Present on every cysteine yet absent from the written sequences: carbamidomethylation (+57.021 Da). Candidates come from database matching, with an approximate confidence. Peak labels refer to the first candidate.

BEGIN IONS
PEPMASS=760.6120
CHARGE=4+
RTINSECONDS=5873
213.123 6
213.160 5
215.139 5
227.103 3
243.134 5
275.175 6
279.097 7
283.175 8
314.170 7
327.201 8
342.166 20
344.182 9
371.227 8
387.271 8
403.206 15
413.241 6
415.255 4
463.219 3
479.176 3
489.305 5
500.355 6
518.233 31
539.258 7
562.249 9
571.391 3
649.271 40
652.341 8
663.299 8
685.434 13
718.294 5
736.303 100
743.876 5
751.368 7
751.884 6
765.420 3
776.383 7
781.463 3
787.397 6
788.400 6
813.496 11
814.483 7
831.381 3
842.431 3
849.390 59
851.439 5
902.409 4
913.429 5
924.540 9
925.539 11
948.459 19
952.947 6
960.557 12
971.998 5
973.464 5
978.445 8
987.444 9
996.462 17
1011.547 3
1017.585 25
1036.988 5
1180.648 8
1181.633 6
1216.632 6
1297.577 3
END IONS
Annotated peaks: 403.206 -> y3 | 518.233 -> y4 | 649.271 -> y5 | 736.303 -> y6 | 849.390 -> y7 | 948.459 -> y8 | 463.219 -> b4 | 663.299 -> b6 | 776.383 -> b7 | 902.409 -> b16^2+ | 952.947 -> b17^2+ | 996.462 -> b18^2+ | 718.294 -> y6-H2O | 831.381 -> y7-H2O | 973.464 -> b9-H2O | 987.444 -> b18-H2O^2+ | 1036.988 -> b19-H2O^2+ | 213.160 -> int VL | 215.139 -> int EL-CO | 243.134 -> int EL | 279.097 -> int YD | 314.170 -> int AEL | 479.176 -> int YDAE
Top candidate: ALYDAELSQMQTHISDTSVVLSMDNNR as its M+1 isotope [90%]
Modified residues: none | Chemical formula: C126H204N36O47S2 | Calculated mass: 3037.4121 Da | Share of listed intensity explained: 55% | Measured neutral mass: 3038.419 Da (M+1 peak)

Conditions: Sample organism: Homo sapiens. The study maps TNF-alpha signaling in A549 human lung carcinoma cells using SILAC-based quantitative proteomics: a phosphoproteome time course, ubiquitin remnant (diGly) profiling after 5 and 15 min TNF-alpha, and temporal pull-downs of the FLAG-TNF receptor signaling complex. A further SILAC pull-down compares the complex after SPATA2 knockdown with control siRNA. Each run holds a mix of SILAC-labelled conditions. Sample conditions: strain: A549; material: cells; treatment: TNF-alpha; extract: FLAG-TNF receptor complex pull-down, in-gel digestion; method: SILAC labelling; fraction: 6. The digest was prepared with trypsin. Ion dissociation was performed by HCD.